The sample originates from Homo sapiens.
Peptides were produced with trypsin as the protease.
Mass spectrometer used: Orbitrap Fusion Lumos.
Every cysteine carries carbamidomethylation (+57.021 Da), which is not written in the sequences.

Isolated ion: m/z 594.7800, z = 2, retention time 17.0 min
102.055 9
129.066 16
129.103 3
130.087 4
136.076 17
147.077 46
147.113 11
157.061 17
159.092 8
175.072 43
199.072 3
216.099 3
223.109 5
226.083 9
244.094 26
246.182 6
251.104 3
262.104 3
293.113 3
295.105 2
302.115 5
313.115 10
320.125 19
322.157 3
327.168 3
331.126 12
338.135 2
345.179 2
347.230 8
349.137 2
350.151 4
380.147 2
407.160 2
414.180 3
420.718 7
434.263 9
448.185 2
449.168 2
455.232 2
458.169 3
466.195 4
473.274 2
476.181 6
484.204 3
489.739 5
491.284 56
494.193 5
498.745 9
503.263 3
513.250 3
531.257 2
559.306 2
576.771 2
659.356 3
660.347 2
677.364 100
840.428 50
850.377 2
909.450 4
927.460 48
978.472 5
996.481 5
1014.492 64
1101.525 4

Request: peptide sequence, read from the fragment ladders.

The precursor appears at m/z 594.7800 with charge 2+; its neutral mass is 1187.545 Da.

With water plus a proton (19.018) as the starting point, the y ladder from the C-terminus reads:
y1 147.113: +128.095 = K
y2 246.182: +99.069 = V
y3 347.230: +101.048 = T
y4 434.263: +87.033 = S
y5 491.284: +57.021 = G
y6 677.364: +186.080 = W
y7 840.428: +163.064 = Y
y8 927.460: +87.032 = S
y9 1014.492: +87.032 = S
y10 1101.525: +87.033 = S
From the last y ion to the intact peptide (MH+): 87.03 = S

b series (read from the N-terminus; start 1.007, a proton):
b2 175.072: +174.065 = perhaps S + S
b3 262.104: +87.032 = S
b4 349.137: +87.033 = S

The peptide SSSSYWGSTVK is the match, with a theoretical mass of 1187.546 Da.

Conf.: secure
Identified fragments: 129.103 -> y1-H2O, 130.087 -> y1-NH3, 136.076 -> imm Y, 147.077 -> a2, 147.113 -> y1, 157.061 -> b2-H2O, 159.092 -> imm W, 175.072 -> b2, 223.109 -> int. SY-CO, 244.094 -> b3-H2O, 246.182 -> y2, 251.104 -> int. SY, 262.104 -> b3, 320.125 -> int. SSY-H2O, 322.157 -> int. YW-CO, 331.126 -> b4-H2O, 338.135 -> int. SSY, 345.179 -> int. GSTV, 347.230 -> y3, 349.137 -> b4, 350.151 -> int. YW, 420.718 -> y7²⁺, 434.263 -> y4, 455.232 -> y8-H2O²⁺, 473.274 -> y5-H2O, 491.284 -> y5, 494.193 -> b5-H2O, 498.745 -> y9-H2O²⁺, 659.356 -> y6-H2O, 677.364 -> y6, 840.428 -> y7, 909.450 -> y8-H2O, 927.460 -> y8, 996.481 -> y9-H2O, 1014.492 -> y9, 1101.525 -> y10